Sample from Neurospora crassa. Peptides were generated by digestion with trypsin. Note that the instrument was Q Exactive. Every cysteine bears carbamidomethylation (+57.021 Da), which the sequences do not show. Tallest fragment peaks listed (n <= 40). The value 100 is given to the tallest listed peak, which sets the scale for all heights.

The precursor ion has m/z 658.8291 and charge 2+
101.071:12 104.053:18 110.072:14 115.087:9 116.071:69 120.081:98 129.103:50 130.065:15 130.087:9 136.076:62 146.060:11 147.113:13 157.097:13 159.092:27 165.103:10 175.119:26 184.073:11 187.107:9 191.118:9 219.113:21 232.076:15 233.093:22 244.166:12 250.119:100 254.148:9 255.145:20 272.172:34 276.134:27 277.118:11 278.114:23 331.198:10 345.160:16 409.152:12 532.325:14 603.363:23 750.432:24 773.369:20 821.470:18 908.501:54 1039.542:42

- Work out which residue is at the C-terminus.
  R, arginine.

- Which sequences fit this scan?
  1. NYMSAFAFIPR, probability 99%

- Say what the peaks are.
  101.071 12 ?
104.053 18 imm M
110.072 14 ?
115.087 9 ?
116.071 69 ?
120.081 98 imm F
129.103 50 ?
130.065 15 ?
130.087 9 ?
136.076 62 imm Y
146.060 11 ?
147.113 13 ?
157.097 13 ?
159.092 27 ?
165.103 10 ?
175.119 26 y_1
184.073 11 ?
187.107 9 ?
191.118 9 int AF-CO
219.113 21 int AF
232.076 15 ?
233.093 22 ?
244.166 12 ?
250.119 100 a_2
254.148 9 ?
255.145 20 y_2-NH3
272.172 34 y_2
276.134 27 ?
277.118 11 ?
278.114 23 b_2
331.198 10 ?
345.160 16 ?
409.152 12 b_3
532.325 14 y_4
603.363 23 y_5
750.432 24 y_6
773.369 20 ?
821.470 18 y_7
908.501 54 y_8
1039.542 42 y_9

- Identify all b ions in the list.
  b2 and b3.

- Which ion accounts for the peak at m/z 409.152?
  What appears at m/z 409.152 is b_3, namely the first 3 residues (NYM), charge 1+.